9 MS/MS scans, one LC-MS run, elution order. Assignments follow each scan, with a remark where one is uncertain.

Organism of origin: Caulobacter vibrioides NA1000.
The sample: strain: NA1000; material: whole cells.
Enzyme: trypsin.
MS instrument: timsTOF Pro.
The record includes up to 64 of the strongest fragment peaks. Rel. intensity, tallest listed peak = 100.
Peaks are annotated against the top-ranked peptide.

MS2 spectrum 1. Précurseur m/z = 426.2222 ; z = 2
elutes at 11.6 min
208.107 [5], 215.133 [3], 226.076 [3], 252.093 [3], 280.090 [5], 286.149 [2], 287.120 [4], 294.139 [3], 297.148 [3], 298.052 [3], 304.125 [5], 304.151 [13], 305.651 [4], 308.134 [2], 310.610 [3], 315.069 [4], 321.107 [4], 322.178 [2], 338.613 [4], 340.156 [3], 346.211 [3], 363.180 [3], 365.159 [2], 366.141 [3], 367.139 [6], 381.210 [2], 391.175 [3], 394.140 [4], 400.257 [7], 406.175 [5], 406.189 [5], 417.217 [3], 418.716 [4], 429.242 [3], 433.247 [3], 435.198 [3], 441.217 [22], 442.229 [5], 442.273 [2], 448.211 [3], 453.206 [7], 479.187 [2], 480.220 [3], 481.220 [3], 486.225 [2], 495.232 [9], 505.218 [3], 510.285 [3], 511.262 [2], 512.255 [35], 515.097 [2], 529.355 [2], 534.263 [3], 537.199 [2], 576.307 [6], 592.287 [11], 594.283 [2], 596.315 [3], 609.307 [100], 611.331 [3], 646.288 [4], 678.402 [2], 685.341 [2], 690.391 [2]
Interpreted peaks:
y3 441.217
y4 512.255
y5 609.307
y2-H2O 286.149
y4-NH3 495.232
y5-NH3 592.287
b3-H2O 322.178
parent-H2O++ 417.217
PAHE internal 435.198
Best match: EIPAHER
Assignment confidence: 70%

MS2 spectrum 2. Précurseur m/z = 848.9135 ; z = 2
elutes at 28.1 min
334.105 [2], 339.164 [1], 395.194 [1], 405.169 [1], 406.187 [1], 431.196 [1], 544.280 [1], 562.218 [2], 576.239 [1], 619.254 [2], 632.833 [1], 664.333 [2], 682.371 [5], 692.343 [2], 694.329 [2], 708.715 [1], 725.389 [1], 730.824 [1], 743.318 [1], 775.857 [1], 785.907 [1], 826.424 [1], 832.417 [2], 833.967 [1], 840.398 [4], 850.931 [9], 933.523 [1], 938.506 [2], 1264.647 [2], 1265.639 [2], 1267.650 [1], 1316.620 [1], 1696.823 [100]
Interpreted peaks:
y6 664.333
y8 933.523
y11 1264.647
y11++ 632.833
y12++ 682.371
b3 334.105
b5 562.218
b12 1316.620
b13++ 694.329
b14++ 775.857
parent-NH3++ 840.398
parent 1696.823
y11 iso1 1265.639
Best match: MSDVETTLRGPEAYK
Assignment confidence: 90%
Backbone bonds with an ion: 8 of 14 | Order taken from the database: M1-D3, L8-R9, G10-E12

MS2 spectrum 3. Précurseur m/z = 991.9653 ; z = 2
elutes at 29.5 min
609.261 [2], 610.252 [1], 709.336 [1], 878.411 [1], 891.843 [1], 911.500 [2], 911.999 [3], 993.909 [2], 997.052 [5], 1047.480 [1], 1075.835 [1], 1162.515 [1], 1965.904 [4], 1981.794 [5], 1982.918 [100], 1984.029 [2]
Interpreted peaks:
y9 1047.480
y10 1162.515
b6 609.261
parent 1982.918
Best match: DLGADHVIDYSHEDVAAR
Assignment confidence: 60%

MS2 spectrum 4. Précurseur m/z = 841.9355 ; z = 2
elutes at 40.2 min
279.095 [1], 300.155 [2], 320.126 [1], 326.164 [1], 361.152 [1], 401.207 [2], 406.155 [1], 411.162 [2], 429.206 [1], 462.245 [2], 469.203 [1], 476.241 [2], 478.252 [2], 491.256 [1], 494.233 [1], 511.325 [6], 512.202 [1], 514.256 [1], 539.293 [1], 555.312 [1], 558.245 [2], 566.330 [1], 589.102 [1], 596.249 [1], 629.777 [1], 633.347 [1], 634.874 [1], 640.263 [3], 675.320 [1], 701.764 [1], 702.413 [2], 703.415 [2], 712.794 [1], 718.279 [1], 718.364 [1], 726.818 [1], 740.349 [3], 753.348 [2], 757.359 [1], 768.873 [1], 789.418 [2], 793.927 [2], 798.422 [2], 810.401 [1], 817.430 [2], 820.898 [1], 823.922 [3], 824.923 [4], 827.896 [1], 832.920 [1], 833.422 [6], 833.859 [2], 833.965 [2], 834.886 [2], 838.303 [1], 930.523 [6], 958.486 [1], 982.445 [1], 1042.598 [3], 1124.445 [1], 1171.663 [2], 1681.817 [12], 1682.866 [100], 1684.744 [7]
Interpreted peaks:
y4 476.241
y6 702.413
y8 930.523
y11 1171.663
y15++ 798.422
b4 411.162
b5 512.202
b7 640.263
b8 753.348
y15-H2O++ 789.418
parent-H2O++ 832.920
parent-NH3++ 833.422
parent 1682.866
Best match: SHGETGAIVELLTEAR
Assignment confidence: 90%
Backbone bonds with an ion: 7 of 15 | Order taken from the database: H2-E4, G6-A7, V9-E10, T13-R16

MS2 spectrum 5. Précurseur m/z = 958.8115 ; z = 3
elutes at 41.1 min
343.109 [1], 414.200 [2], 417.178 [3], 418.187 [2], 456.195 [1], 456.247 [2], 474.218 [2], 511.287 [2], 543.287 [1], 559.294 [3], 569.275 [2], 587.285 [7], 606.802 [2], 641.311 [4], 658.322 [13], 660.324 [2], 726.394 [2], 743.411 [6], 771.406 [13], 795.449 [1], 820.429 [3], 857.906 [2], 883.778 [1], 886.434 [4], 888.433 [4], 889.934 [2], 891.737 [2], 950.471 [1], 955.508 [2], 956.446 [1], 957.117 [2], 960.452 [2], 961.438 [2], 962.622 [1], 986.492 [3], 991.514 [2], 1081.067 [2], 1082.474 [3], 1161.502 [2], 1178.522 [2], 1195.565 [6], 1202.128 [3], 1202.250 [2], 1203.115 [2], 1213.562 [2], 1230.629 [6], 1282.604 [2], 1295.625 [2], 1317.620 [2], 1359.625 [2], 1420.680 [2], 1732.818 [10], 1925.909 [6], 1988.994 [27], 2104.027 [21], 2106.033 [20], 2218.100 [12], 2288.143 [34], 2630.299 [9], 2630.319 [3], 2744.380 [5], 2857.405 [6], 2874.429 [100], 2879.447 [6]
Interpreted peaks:
y13 1420.680
y17++ 889.934
y19 1988.994
y20 2104.027
y22 2288.143
y26 2630.299
b4 417.178
b6 587.285
b7 658.322
b8 771.406
b9 886.434
y19-NH3++ 986.492
b5-H2O 456.195
b6-H2O 569.275
a6 559.294
a8 743.411
parent 2874.429
PLGST internal 456.247
Best match: MLGDGLAIDPLGSTLHAPC[+57.0215]DGSVVSVHR
Assignment confidence: 90%
Backbone bonds with an ion: 8 of 27 | Order taken from the database: M1-L2, G3-D4, G5-L6, P10-L11, G12-L15, H16-R28

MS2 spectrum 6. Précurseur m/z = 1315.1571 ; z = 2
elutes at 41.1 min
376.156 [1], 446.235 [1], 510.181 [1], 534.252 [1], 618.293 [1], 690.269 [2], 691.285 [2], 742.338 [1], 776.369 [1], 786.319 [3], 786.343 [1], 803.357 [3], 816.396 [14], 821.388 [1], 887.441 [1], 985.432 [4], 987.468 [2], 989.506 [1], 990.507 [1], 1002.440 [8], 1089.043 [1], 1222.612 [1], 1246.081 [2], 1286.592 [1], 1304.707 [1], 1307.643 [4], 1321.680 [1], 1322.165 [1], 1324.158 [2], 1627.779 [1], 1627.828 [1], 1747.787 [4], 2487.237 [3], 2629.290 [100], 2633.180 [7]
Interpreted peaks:
y4 446.235
y7 816.396
y8 887.441
y15 1627.828
b6 690.269
b7 803.357
b9 1002.440
b5-NH3 510.181
b7-NH3 786.319
b9-NH3 985.432
parent 2629.290
Best match: ADPENYIAQPTIQLSTAPC[+57.0215]LVDGR
Assignment confidence: 90%
Backbone bonds with an ion: 6 of 23 | Order taken from the database: A1-Y6, A8-Q9, P10-T16, P18-L20, V21-R24

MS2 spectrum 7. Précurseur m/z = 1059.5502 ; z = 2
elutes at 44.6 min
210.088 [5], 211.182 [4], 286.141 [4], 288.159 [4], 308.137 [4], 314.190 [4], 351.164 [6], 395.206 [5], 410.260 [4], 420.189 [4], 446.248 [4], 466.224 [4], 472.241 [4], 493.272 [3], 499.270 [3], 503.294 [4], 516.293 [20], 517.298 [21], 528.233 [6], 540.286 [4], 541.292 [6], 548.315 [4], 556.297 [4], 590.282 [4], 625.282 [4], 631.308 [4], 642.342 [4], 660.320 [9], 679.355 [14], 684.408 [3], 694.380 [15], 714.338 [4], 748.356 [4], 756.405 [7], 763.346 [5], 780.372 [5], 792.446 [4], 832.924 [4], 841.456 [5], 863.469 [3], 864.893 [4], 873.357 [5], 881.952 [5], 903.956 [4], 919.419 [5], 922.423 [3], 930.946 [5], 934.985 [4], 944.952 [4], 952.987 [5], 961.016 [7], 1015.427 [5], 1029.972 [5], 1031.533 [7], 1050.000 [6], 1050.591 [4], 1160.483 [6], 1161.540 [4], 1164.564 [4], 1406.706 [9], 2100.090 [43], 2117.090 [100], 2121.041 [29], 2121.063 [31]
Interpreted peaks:
y4 516.293
y5 679.355
y6 792.446
y7 863.469
y10 1164.564
y12 1406.706
b6 556.297
b9 841.456
y4-NH3 499.270
y9-H2O 1031.533
b8-H2O 694.380
Best match: QALSGVGVEIDEGALYPMLR
Assignment confidence: 90%
Backbone bonds with an ion: 8 of 19 | Order taken from the database: Q1-V6, G7-V8, D11-G13, P17-R20

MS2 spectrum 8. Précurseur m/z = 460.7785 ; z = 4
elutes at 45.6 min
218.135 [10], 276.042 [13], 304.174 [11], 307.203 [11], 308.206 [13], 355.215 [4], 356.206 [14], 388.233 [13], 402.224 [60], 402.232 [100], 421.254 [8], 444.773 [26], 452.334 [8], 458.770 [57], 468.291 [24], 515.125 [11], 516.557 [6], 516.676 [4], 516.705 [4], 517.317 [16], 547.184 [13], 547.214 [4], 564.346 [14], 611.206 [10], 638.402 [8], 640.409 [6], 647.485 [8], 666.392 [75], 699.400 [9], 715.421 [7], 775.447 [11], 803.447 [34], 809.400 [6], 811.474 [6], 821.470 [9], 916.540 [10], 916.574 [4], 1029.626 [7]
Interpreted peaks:
y3 355.215
y4 468.291
y7 811.474
b6 666.392
b7 803.447
b7++ 402.232
b8 916.540
b8++ 458.770
b9 1029.626
VIAH internal 421.254
Best match: DIRPLAHLLPFVIAHK
Assignment confidence: 90%
Backbone bonds with an ion: 6 of 15 | Order taken from the database: D1-A6, P10-V12, A14-K16

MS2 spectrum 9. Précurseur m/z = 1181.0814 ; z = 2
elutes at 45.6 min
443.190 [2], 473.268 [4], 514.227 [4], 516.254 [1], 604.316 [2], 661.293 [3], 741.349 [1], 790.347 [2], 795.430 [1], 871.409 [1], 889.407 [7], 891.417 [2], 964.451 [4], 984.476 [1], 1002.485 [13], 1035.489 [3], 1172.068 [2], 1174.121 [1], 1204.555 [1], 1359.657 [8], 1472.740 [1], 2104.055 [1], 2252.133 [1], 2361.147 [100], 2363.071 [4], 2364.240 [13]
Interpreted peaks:
y8 964.451
y9 1035.489
y13 1359.657
y14 1472.740
y21 2104.055
b6 443.190
b7 514.227
b8 661.293
b9 790.347
b10 889.407
b11 1002.485
b11-H2O 984.476
parent-H2O++ 1172.068
parent 2361.147
Best match: AGEGGAAFEVLPVGAAPTMMDELK
Assignment confidence: 90%
Backbone bonds with an ion: 9 of 23 | Order taken from the database: A1-E3, G4-A6, P12-A15, P17-K24